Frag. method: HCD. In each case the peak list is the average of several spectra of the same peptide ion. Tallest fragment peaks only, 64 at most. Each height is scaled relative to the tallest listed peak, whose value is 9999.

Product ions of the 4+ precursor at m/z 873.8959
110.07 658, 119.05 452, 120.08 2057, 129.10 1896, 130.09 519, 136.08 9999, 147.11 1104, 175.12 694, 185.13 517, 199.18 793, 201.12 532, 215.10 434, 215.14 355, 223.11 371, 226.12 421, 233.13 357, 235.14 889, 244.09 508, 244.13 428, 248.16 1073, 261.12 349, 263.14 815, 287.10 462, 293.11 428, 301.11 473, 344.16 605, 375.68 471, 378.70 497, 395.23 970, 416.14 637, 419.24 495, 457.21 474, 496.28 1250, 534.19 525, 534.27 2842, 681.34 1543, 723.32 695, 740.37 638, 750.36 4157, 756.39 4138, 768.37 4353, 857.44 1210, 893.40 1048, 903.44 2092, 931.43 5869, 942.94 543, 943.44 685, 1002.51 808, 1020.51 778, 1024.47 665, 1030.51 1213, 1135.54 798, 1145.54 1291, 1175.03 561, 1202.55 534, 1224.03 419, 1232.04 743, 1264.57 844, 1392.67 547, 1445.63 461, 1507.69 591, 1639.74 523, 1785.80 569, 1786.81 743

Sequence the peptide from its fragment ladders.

For the precursor at m/z 873.8959 in charge state 4+, the neutral mass is 3491.554 Da.

y series, C-terminal end first, starting from the mass of water plus a proton (19.018):
y1 147.11: +128.09 = K
y2 248.16: +101.05 = T
y3 395.23: +147.07 = F
y4 496.28: +101.05 = T
y6 756.39: +260.11 = a gap that fits L/I + M(+15.99), or P + Y (order open)
y7 857.44: +101.05 = T
y8 1020.51: +163.07 = Y
y9 1135.54: +115.03 = D
y10 1264.57: +129.03 = E
y11 1392.67: +128.10 = K
y12 1507.69: +115.02 = D
y14 1785.80: +278.11 = a gap that fits D + Y, or F + M (order open)
Between the last y ion and the whole peptide (MH+): 1706.76 = unidentified residues

Reading the b ions from the N-terminus, with a proton (1.007) as the start:
b? 419.24: +418.23 = unidentified residues
b? 534.27: +115.03 = D
b? 681.34: +147.07 = F
b? 768.37: +87.03 = S
b? 931.43: +163.06 = Y
b? 1030.51: +99.08 = V
b? 1145.54: +115.03 = D
b? 1202.55: +57.01 = G
b? 1445.63: +243.08 = a gap that fits D + Q, or E + N (order open)

b 1445.63 plus y 1785.80 differs from the neutral mass plus two protons by 262.14 = a gap that fits V + Y (order open)

The steps fix {418.23}DFSYVDG{243.08}{262.14}{278.11}DKEDYT{260.11}TFTK, where a mass stands for residues that they leave open.

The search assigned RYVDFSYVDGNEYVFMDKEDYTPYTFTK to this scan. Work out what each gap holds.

418.23 Da is RYV, whose residues add up to 418.233.
243.08 Da is NE, whose residues add up to 243.086.
262.14 Da is YV, whose residues add up to 262.132.
278.11 Da is FM, whose residues add up to 278.109.
260.11 Da is PY, whose residues add up to 260.116.
Peptide mass: 3491.554 Da (calculated).

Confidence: 99%
Interpreted peaks:
ion	m/z
F immonium	120.08
y1-H2O	129.10
y1-NH3	130.09
Y immonium	136.08
y1	147.11
VD internal	215.10
PY-CO internal	233.13
YV-CO internal	235.14
NE internal	244.09
DK internal	244.13
y2	248.16
PY internal	261.12
YV internal	263.14
DGN internal	287.10
EY internal	293.11
GNE internal	301.11
b6-H2O++	375.68
y6++	378.70
y3	395.23
DGNE internal	416.14
b3	419.24
b7-H2O++	457.21
y4	496.28
b4	534.27
b5	681.34
b12++	723.32
a6	740.37
b6-H2O	750.36
y6	756.39
b6	768.37
y7	857.44
y14++	893.40
a7	903.44
b7	931.43
y15++	942.94
y15++ iso1	943.44
a8	1002.51
y8	1020.51
y16++	1024.47
b8	1030.51
y9	1135.54
b9	1145.54
b10	1202.55
y20++	1232.04
y10	1264.57
y11	1392.67
b12	1445.63
y12	1507.69
y14	1785.80
y14 iso1	1786.81